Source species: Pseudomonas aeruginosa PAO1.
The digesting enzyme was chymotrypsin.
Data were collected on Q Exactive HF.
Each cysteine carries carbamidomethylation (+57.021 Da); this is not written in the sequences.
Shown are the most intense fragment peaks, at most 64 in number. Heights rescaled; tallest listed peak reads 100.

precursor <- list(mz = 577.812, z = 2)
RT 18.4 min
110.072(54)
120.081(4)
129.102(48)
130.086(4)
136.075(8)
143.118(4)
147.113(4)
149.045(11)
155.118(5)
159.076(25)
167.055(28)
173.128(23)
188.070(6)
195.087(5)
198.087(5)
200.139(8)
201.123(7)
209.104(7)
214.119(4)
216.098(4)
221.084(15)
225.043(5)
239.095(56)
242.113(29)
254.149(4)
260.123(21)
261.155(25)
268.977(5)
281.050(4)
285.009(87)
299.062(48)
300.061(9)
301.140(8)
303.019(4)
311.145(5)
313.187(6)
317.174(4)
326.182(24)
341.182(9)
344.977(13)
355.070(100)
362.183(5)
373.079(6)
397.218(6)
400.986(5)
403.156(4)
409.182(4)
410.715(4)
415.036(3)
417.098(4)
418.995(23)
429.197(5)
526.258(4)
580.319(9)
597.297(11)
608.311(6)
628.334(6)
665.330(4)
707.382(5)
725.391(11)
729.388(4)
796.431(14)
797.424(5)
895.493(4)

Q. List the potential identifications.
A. SATVAKAEAHGL
Confidence: 99%
Other possibilities: nothing close

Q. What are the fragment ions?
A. 326.182 (y3), 397.218 (y4), 526.258 (y5), 597.297 (y6), 725.391 (y7), 796.431 (y8), 895.493 (y9), 159.076 (b2), 260.123 (b3), 707.382 (y7-18), 242.113 (b3-18), 341.182 (b4-18), 409.182 (int AEAH), 110.072 (imm H)

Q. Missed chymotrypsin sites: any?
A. Missed cleavages: none.